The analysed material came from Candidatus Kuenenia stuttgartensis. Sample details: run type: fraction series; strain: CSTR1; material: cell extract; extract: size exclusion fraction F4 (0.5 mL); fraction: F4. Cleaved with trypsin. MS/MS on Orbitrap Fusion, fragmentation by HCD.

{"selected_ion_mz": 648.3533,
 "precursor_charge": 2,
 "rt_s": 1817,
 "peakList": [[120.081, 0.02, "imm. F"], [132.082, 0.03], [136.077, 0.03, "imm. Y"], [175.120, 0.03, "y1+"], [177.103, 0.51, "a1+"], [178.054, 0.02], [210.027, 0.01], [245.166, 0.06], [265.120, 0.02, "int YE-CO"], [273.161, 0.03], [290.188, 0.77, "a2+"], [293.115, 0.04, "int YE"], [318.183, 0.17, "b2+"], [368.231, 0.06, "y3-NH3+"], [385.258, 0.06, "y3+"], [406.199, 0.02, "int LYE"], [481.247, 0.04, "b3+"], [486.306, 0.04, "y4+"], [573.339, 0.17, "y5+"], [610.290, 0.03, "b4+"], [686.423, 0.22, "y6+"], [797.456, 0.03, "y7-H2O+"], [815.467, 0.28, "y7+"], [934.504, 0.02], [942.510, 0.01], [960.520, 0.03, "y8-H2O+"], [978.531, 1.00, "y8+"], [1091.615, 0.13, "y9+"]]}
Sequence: [Carbamidomethyl]-FLYELSTPLR (probable, 85%)
Modified residues: carbamidomethylation on the N-terminus
Molecular formula: C61H94N14O17
Intensity explained: 95%
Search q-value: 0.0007
Protein match: Formate--tetrahydrofolate ligase (ftsH, Q1PUK7)
Species: Kuenenia stuttgartiensis
Neutral mass: 1294.692 Da
Order not fixed by the main ion series: P8-L9